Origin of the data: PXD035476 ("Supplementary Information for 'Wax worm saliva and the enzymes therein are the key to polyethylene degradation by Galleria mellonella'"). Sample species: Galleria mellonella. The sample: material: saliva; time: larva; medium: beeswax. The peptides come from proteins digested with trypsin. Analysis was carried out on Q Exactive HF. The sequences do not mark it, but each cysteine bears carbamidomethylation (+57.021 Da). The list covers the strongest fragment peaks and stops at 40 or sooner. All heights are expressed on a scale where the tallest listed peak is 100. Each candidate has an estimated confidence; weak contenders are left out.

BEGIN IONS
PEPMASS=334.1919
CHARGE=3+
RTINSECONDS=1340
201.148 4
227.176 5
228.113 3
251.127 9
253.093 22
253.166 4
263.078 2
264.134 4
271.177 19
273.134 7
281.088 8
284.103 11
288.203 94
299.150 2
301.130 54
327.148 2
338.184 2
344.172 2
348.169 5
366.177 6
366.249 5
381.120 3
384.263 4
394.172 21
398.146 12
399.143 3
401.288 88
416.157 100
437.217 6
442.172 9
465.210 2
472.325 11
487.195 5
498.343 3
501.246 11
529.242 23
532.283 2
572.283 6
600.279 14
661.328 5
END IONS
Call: YHDLALLR, 99%
PTMs: none
Formula: C46H73N13O12
Matched intensity: 81%
Cleavages seen: 5 of 7
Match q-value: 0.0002
Protein match: Serine protease Hayan-like (LOC113520642, A0A6J1X6G2)
Neutral mass: 999.554 Da
Residues whose order the peaks leave open: Y1-H2, L7-R8
Fragment assignments: [(201.148, "y(3)^2+"), (227.176, "internal LL"), (253.093, "internal HD"), (271.177, "y(2)-17"), (273.134, "a(2)"), (288.203, "y(2)"), (301.130, "b(2)"), (366.177, "internal HDL"), (384.263, "y(3)-17"), (398.146, "b(3)-18"), (401.288, "y(3)"), (416.157, "b(3)"), (437.217, "internal HDLA"), (472.325, "y(4)"), (501.246, "a(4)"), (529.242, "b(4)"), (572.283, "a(5)"), (600.279, "b(5)")]